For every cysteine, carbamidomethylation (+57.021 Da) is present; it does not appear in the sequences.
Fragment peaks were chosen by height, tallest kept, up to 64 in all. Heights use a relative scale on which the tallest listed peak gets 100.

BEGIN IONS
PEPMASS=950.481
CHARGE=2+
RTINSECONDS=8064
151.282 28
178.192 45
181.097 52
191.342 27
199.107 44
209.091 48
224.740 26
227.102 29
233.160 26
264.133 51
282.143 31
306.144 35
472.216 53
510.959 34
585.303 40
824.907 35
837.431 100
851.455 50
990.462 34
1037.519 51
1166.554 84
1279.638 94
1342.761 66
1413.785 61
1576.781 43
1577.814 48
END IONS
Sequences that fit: {"EPPPSLLEADLTEFDVK": 0.90}
Mods: none
Calculated monoisotopic mass: 1898.9513 Da
Matched intensity: 50%
Bonds covered: 5 of 16
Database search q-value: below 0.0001
Species: Homo sapiens
Precursor neutral mass: 1898.947 Da
Order not shown by the fragments: E1-P2, P3-L6, A9-D10, L11-K17
Peak labels:
a2 199.11
b2-H2O 209.09
b2 227.10
internal PPS-H2O 264.13
internal PPS 282.14
b3-H2O 306.14
y15++ 837.43
y7 851.46
y9 1037.52
y10 1166.55
y11 1279.64

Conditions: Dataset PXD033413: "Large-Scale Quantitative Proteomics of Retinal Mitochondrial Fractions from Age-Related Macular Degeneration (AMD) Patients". The biological source of the sample is Homo sapiens. Experimental condition: material: retinal pigment epithelium, organelle-enriched fraction; clinical group: early AMD (Minnesota Grading System stage 2). The protease here was trypsin. Instrument: Orbitrap Fusion Lumos.